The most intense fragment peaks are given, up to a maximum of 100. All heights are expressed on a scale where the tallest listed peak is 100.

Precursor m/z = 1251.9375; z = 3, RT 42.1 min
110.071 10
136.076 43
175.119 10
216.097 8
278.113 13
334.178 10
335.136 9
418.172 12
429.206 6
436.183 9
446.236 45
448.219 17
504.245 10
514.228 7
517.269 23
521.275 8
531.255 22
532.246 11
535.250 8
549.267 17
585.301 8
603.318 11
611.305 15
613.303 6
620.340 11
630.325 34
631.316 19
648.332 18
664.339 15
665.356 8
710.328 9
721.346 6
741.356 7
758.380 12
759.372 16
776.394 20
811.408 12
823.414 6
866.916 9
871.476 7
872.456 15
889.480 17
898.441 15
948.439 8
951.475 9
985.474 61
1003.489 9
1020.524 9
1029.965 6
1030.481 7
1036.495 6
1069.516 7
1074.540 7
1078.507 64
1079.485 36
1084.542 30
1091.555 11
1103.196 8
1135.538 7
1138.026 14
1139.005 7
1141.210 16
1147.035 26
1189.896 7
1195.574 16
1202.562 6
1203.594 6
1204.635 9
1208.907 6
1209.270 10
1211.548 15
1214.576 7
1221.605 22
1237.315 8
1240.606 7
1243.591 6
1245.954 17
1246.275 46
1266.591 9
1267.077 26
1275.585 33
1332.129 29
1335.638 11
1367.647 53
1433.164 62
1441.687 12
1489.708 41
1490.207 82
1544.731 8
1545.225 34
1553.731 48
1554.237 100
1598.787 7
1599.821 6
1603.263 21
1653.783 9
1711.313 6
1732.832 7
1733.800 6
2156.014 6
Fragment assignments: 175.119 -> y1 +R | 446.236 -> y4 +PSS | 517.269 -> y5 +A | 664.339 -> y6 +F | 811.408 -> y7 +F | 898.441 -> y8 +S | 985.474 -> y9 +S | 1084.542 -> y10 +V | 1221.605 -> y11 +H | 611.305 -> y11²⁺ | 1441.687 -> y13 +GY | 721.346 -> y13²⁺ | 1732.832 -> y16 +GSF | 866.916 -> y16²⁺ | 948.439 -> y17²⁺ +Y | 1029.965 -> y18²⁺ +Y | 2156.014 -> y19 +P | 1078.507 -> y19²⁺ | 1147.035 -> y20²⁺ +H | 1211.548 -> y21²⁺ +E | 1275.585 -> y22²⁺ +Q | 1332.129 -> y23²⁺ +I | 1367.647 -> y24²⁺ +A | 1433.164 -> y25²⁺ +M | 1489.708 -> y26²⁺ +L | 1553.731 -> y27²⁺ +Q | 1603.263 -> y28²⁺ +V | 1653.783 -> y29²⁺ +T | 334.178 -> b3 +LGY | 448.219 -> b4 +N | 549.267 -> b5 +T | 648.332 -> b6 +V | 776.394 -> b7 +Q | 889.480 -> b8 +L | 1020.524 -> b9 +M | 1091.555 -> b10 +A | 1204.635 -> b11 +I | 1598.787 -> b14 +QEH | 1267.077 -> b22²⁺ | 1335.638 -> b23²⁺ +H | 429.206 -> y4-NH3 | 1203.594 -> y11-H2O | 1138.026 -> y20-H2O²⁺ | 1202.562 -> y21-H2O²⁺ | 1266.591 -> y22-H2O²⁺ | 1544.731 -> y27-H2O²⁺ | 1545.225 -> y27-NH3²⁺ | 531.255 -> b5-H2O | 532.246 -> b5-NH3 | 630.325 -> b6-H2O | 631.316 -> b6-NH3 | 758.380 -> b7-H2O | 759.372 -> b7-NH3 | 871.476 -> b8-H2O | 872.456 -> b8-NH3 | 1003.489 -> b9-NH3 | 1074.540 -> b10-NH3 | 521.275 -> a5 | 620.340 -> a6 | 1246.275 -> prec-NH3³⁺ | 216.097 -> int NT | 278.113 -> int YN | 335.136 -> int GYN | 436.183 -> int GYNT | 110.071 -> imm(H) | 136.076 -> imm(Y) | 1490.207 -> y26²⁺ 13C | 1554.237 -> y27²⁺ 13C
Peptide: LGYNTVQLMAIQEHPYYGSFGYHVSSFFAPSSR, 0.99
Modifications: none
Chemical formula: C174H245N43O49S
Calculated mass: 3752.7722 Da
Precursor mass error: +4.9 ppm
Share of listed intensity explained: 83%
Cleavages seen: 25 of 32
Protein's organism: Akkermansia muciniphila
Observed mass: 3752.791 Da
Residues the ladder does not order: L1-Y3, G18-F20, G21-Y22, P30-S32

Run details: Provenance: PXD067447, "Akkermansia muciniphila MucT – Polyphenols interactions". The sample is from Akkermansia muciniphila ATCC BAA-835. Conditions of this sample: strain: MucT (ATCC BAA-835); material: cells; medium: basal medium; treatment: vehicle control; time: 21 h. Digestion of the proteins employed trypsin. Spectra from Orbitrap Exploris 480, fragmentation method HCD.